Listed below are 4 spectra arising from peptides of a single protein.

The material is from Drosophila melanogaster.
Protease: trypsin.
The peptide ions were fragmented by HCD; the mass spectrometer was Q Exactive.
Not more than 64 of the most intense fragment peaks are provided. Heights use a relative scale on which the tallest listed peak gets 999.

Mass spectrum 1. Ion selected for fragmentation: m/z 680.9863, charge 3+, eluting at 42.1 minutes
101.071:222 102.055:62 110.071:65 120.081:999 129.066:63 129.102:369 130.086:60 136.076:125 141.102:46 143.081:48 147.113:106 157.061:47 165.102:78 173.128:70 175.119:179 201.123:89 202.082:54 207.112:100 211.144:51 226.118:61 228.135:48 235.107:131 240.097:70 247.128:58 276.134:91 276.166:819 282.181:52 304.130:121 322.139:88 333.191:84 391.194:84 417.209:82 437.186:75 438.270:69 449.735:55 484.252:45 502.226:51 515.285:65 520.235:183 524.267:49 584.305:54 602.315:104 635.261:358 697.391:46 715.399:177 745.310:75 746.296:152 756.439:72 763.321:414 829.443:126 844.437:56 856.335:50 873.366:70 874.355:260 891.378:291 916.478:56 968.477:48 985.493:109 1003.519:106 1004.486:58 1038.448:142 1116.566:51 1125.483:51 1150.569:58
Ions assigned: 101.071 is imm. Q, 102.055 is imm. E, 120.081 is imm. F, 141.102 is b3-H2O 2+, 173.128 is internal-SL-CO, 175.119 is y1, 201.123 is internal-SL, 202.082 is internal-NS, 207.112 is internal-SF-CO, 228.135 is internal-LN, 235.107 is internal-SF, 276.134 is internal-FQ, 276.166 is y2, 282.181 is b3-NH3, 304.130 is internal-SSF-H2O, 322.139 is internal-SSF, 391.194 is y3, 437.186 is y7-H2O 2+, 449.735 is b9-H2O 2+, 502.226 is y4-H2O, 515.285 is b5, 520.235 is y4, 584.305 is b6-H2O, 602.315 is b6, 635.261 is y5, 697.391 is b7-H2O, 715.399 is b7, 745.310 is y6-H2O, 746.296 is y6-NH3, 763.321 is y6, 829.443 is b8, 873.366 is y7-H2O, 874.355 is y7-NH3, 891.378 is y7, 916.478 is b9, 985.493 is b10-H2O, 1003.519 is b10, 1038.448 is y8, 1125.483 is y9, 1150.569 is b11
Proposed sequence: KLGTDSLNSSFQQDEDTR (0.99)

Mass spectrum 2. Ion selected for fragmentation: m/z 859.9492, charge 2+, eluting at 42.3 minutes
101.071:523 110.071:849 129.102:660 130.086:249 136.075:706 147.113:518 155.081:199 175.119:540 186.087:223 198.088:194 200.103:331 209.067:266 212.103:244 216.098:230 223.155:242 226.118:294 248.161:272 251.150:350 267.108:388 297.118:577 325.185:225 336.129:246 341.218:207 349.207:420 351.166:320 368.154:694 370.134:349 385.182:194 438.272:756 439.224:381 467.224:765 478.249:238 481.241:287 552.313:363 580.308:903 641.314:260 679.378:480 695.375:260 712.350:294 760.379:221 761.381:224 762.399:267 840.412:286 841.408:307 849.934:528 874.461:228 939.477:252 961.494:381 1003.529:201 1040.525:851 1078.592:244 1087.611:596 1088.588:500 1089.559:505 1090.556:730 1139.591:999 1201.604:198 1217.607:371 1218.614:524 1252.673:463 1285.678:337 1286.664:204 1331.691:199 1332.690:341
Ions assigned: 101.071 is imm. Q, 110.071 is imm. H, 129.102 is y1-H2O, 130.086 is y1-NH3, 136.075 is imm. Y, 147.113 is y1, 248.161 is y2, 349.207 is y3, 368.154 is internal-TEH, 467.224 is b4, 478.249 is y4, 481.241 is internal-TEHL, 552.313 is a5, 580.308 is b5, 641.314 is y5, 679.378 is b6, 695.375 is y12 2+, 712.350 is y6, 840.412 is y7, 939.477 is y8, 1040.525 is y9, 1078.592 is b10, 1139.591 is y10, 1252.673 is y11
Proposed sequence: VTEHLVTVQAYETTK (0.99)

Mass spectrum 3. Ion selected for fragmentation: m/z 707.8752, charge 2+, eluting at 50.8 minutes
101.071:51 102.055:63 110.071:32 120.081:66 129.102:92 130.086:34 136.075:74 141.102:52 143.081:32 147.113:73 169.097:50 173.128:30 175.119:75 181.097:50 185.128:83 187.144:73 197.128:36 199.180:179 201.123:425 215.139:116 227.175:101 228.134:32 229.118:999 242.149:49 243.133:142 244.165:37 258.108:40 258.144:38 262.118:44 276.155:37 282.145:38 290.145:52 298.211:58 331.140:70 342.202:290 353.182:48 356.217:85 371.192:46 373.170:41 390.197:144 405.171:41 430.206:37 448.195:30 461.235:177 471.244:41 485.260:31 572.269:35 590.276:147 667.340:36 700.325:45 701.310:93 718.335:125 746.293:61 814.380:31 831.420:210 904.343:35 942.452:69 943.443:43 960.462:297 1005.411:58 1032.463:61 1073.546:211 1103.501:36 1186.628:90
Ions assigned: 101.071 is imm. Q, 102.055 is imm. E, 129.102 is y1-H2O, 130.086 is y1-NH3, 147.113 is y1, 199.180 is internal-II-CO, 201.123 is a2, 215.139 is internal-EI-CO, 227.175 is internal-II, 229.118 is b2, 242.149 is internal-LQ, 243.133 is internal-EI, 258.108 is internal-QE, 258.144 is y2-H2O, 276.155 is y2, 342.202 is b3, 353.182 is internal-ELQ-H2O, 356.217 is internal-EII, 371.192 is internal-ELQ, 373.170 is y3-NH3, 390.197 is y3, 461.235 is y4, 485.260 is internal-EIIE, 572.269 is y5-H2O, 590.276 is y5, 700.325 is y6-H2O, 701.310 is y6-NH3, 718.335 is y6, 831.420 is y7, 942.452 is y8-H2O, 943.443 is y8-NH3, 960.462 is y8, 1073.546 is y9, 1186.628 is y10
Proposed sequence: VEIIELQEANEK (0.99)

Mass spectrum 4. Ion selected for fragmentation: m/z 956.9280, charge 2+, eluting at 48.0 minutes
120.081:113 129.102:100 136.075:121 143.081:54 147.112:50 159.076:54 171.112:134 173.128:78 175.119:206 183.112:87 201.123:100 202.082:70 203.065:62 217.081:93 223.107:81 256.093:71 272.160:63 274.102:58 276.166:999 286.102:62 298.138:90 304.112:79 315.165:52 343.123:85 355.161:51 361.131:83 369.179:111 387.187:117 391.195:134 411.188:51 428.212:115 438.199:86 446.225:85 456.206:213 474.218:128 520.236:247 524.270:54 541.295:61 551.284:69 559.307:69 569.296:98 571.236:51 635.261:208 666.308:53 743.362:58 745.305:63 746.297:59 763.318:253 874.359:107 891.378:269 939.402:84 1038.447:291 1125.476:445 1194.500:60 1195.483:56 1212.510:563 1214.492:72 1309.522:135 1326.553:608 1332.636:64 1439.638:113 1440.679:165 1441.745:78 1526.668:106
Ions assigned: 120.081 is imm. F, 159.076 is internal-GT, 171.112 is b2, 173.128 is internal-SL-CO, 175.119 is y1, 183.112 is internal-SL-H2O, 201.123 is internal-SL, 202.082 is internal-NS, 203.065 is internal-DS, 217.081 is internal-TD, 256.093 is internal-GTD-H2O, 272.160 is b3, 274.102 is internal-GTD, 276.166 is y2, 286.102 is internal-TDS-H2O, 304.112 is internal-TDS, 315.165 is internal-SLN, 369.179 is b4-H2O, 387.187 is b4, 391.195 is y3, 446.225 is a5, 456.206 is b5-H2O, 474.218 is b5, 520.236 is y4, 569.296 is b6-H2O, 635.261 is y5, 745.305 is y6-H2O, 746.297 is y6-NH3, 763.318 is y6, 874.359 is y7-NH3, 891.378 is y7, 1038.447 is y8, 1125.476 is y9, 1194.500 is y10-H2O, 1195.483 is y10-NH3, 1212.510 is y10, 1309.522 is y11-NH3, 1326.553 is y11, 1439.638 is y12, 1526.668 is y13
Proposed sequence: LGTDSLNSSFQQDEDTR (0.99)

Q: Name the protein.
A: LD23155p (Rbpn-5, Q9W2M0).

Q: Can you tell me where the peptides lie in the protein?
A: KLGTDSLNSSFQQDEDTR (172-189), LGTDSLNSSFQQDEDTR (173-189), VTEHLVTVQAYETTK (464-478), VEIIELQEANEK (497-508).

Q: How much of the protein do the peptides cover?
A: They cover 45 of 647 residues (7%).